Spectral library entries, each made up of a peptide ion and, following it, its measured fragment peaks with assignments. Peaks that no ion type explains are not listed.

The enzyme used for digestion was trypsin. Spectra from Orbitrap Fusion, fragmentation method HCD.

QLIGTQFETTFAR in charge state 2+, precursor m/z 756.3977
175.12,40 (y1+)
214.15,75 (a2+)
224.14,26 (b2-H2O+)
242.15,95 (b2+)
246.16,23 (y2+)
327.24,20 (a3+)
355.23,34 (b3+)
595.32,30 (y5+)
724.36,37 (y6+)
747.39,23 (p-H2O++)
747.90,26 (p-H2O++ isotope)
871.43,56 (y7+)
999.49,27 (y8+)
1157.56,100 (y10+)
1270.65,54 (y11+)
Match confidence: 0.99

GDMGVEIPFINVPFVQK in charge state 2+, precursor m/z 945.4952
157.10,4 (int(GV))
189.07,6 (int(MG))
217.13,6 (int(PF-CO))
228.13,3 (int(IN))
229.12,5 (int(VE))
245.13,13 (int(PF))
257.16,5 (y2-H2O+)
258.14,7 (y2-NH3+)
275.17,9 (y2+)
286.14,12 (int(GVE))
288.14,8 (int(MGV))
304.10,5 (b3+)
343.11,5 (b4-H2O+)
344.20,8 (int(VPF))
358.21,9 (int(IPF))
361.12,14 (b4+)
374.24,8 (y3+)
417.18,14 (int(MGVE))
432.19,10 (a5+)
460.19,14 (b5+)
472.26,24 (int(PFIN))
561.23,4 (a6+)
571.22,7 (b6-H2O+)
571.32,24 (int(PFINV))
589.23,22 (b6+)
594.84,3 (y10++)
618.36,100 (y5+)
674.32,5 (a7+)
684.30,5 (b7-H2O+)
702.31,8 (b7+)
717.43,10 (y6+)
831.47,12 (y7+)
1091.62,5 (y9+)
1171.65,4 (y10-NH3+)
1188.68,95 (y10+)
1301.76,10 (y11+)
1430.80,9 (y12+)
Match confidence: 0.99